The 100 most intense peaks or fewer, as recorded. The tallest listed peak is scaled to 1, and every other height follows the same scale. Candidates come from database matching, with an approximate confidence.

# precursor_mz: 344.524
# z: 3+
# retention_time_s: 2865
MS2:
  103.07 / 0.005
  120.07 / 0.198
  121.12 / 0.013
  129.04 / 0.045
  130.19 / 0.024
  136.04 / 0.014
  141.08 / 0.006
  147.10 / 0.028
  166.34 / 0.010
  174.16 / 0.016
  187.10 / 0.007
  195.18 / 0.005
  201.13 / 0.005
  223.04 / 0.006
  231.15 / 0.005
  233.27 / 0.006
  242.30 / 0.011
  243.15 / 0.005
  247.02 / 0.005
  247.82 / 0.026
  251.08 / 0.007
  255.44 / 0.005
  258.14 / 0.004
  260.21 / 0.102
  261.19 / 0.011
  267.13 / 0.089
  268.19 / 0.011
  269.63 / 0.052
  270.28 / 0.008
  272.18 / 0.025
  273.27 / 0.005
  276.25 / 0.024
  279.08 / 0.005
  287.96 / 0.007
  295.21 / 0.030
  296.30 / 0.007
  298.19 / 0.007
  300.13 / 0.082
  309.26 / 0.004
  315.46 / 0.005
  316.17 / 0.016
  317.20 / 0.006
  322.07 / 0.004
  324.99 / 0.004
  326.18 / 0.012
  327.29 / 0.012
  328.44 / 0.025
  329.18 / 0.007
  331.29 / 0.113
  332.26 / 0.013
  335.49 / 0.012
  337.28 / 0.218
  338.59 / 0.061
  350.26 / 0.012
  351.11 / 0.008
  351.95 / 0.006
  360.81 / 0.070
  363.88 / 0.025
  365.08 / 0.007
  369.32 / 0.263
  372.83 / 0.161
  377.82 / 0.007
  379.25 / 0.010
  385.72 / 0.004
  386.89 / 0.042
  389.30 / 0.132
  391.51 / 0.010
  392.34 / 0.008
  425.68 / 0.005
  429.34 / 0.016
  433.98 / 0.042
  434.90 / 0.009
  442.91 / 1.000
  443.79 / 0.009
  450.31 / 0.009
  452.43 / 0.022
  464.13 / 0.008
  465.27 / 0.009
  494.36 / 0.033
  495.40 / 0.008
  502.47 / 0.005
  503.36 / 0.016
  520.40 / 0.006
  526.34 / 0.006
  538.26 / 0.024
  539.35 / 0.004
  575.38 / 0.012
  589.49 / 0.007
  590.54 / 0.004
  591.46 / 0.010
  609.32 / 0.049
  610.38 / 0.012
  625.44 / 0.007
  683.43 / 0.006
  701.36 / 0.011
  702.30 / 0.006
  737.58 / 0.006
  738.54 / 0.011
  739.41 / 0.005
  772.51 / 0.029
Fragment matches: {"147.10": "y1+", "260.21": "y2+", "331.29": "y3+", "494.36": "y4+", "247.82": "y4++", "609.32": "y5+", "369.32": "y6++", "442.91": "y7++", "295.21": "b2+", "538.26": "b4+", "269.63": "b4++", "772.51": "b6+", "386.89": "b6++", "267.13": "a2+", "338.59": "prec-H2O+++", "120.07": "imm. F", "495.40": "y4+ isotope", "539.35": "b4+ isotope", "610.38": "y5+ isotope"}
Suggested sequence: FFKDYALK
Reliability: 0.99
Modifications: none
Bonds covered: 7 of 7
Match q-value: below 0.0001
From protein: Ribonucleoside-diphosphate reductase (nrdE, A0A0H3KF30)
Residues: 118-125
Protein's organism: Staphylococcus aureus
Residues whose order the peaks leave open: none

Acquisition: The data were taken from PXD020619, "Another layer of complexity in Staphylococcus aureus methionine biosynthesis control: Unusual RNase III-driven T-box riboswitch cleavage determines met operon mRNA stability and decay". The biological source of the sample is Staphylococcus aureus subsp. aureus str. Newman. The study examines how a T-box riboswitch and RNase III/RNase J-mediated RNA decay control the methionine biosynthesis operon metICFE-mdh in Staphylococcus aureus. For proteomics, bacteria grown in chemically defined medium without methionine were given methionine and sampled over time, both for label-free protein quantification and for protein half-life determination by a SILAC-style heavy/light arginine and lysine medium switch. The sample: strain: Newman; material: cells; medium: chemically defined medium without methionine; treatment: methionine addition after methionine deprivation; dose: 10 mM methionine; time: 60 min after methionine addition; method: Orbitrap Elite, label-free. Peptides were generated by digestion with trypsin. Fragmentation: CID. Fragment m/z values are accurate only to about 0.5.